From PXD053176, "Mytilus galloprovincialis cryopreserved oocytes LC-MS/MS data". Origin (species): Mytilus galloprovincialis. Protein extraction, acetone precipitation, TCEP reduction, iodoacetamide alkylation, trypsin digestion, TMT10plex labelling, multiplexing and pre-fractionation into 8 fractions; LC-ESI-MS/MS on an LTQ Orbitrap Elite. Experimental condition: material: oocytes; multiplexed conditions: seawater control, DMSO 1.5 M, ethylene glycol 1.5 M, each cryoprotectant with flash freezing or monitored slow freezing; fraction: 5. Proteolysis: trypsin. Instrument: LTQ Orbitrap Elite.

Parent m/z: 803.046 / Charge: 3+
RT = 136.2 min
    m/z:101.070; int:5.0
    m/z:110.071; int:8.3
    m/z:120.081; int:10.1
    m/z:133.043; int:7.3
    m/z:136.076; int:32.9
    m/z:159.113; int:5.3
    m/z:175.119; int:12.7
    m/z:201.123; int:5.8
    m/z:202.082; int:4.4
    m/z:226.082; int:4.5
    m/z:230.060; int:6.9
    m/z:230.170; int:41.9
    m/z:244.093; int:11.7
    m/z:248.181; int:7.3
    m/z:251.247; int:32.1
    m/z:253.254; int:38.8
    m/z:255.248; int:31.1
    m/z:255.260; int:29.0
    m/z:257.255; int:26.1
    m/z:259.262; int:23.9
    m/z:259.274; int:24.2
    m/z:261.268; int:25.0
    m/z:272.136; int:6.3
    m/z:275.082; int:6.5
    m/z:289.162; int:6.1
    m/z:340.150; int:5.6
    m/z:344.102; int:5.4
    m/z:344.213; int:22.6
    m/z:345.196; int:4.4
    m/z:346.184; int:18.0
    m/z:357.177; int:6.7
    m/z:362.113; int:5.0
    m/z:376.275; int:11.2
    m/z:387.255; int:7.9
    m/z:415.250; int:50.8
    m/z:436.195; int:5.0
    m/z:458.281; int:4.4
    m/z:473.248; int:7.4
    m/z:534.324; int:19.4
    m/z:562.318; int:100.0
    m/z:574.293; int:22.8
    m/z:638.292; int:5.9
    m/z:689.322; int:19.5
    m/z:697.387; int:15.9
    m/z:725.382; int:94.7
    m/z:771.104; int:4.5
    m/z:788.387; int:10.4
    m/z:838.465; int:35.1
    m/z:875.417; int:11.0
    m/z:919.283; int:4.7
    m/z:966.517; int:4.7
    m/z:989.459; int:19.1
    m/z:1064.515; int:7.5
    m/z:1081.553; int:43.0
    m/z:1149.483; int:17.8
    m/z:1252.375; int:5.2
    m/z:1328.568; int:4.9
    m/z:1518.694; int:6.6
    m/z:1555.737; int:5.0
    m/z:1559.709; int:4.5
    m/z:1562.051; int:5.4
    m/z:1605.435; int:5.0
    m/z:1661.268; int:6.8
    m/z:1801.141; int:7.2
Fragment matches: 175.119 = y(1) +R, 289.162 = y(2) +N, 436.195 = y(3) +M[Oxidation], 638.292 = y(5) +TT, 344.213 = b(1) +[TMT6plex]-N, 415.250 = b(2) +A, 562.318 = b(3) +F, 725.382 = b(4) +Y, 838.465 = b(5) +L, 966.517 = b(6) +Q, 1081.553 = b(7) +D, 1555.737 = b(11), 272.136 = y(2)-NH3, 473.248 = y(4)-CH4SO, 574.293 = y(5)-CH4SO, 689.322 = y(6)-CH4SO, 788.387 = y(7)-CH4SO, 875.417 = y(8)-CH4SO, 989.459 = y(9)-CH4SO, 1064.515 = b(7)-NH3, 387.255 = a(2), 534.324 = a(3), 697.387 = a(4), 202.082 = int. NS, 244.093 = int. QD, 275.082 = int. C[Carbamidomethyl]N, 344.102 = int. C[Carbamidomethyl]NS-H2O, 357.177 = int. LQD, 362.113 = int. C[Carbamidomethyl]NS, 101.070 = immonium Q, 120.081 = immonium F, 133.043 = immonium C(cam), 136.076 = immonium Y, 230.170 = tag ion
Assignment: [TMT6plex]-NAFYLQDIC[Carbamidomethyl]NSVDTTM[Oxidation]NR
How sure: very high
Modifications: a TMT 6/10/11-plex tag on the N-terminus, carbamidomethylation on C9 and oxidation on M16 | Formula: C98[13C]4H160N27[15N]O35S2 | Calculated mass: 2406.1147 Da | Intensity explained: 64% | Backbone bonds with an ion: 12 of 17 | Protein: VWFD domain-containing protein (MGAL_10B092382A, A0A8B6HNF8) | Protein positions: 2339-2356 | Organism: Mytilus galloprovincialis | Cleavage: one end was not made by the enzyme | Stretches of unproven order: I8-S11, V12-D13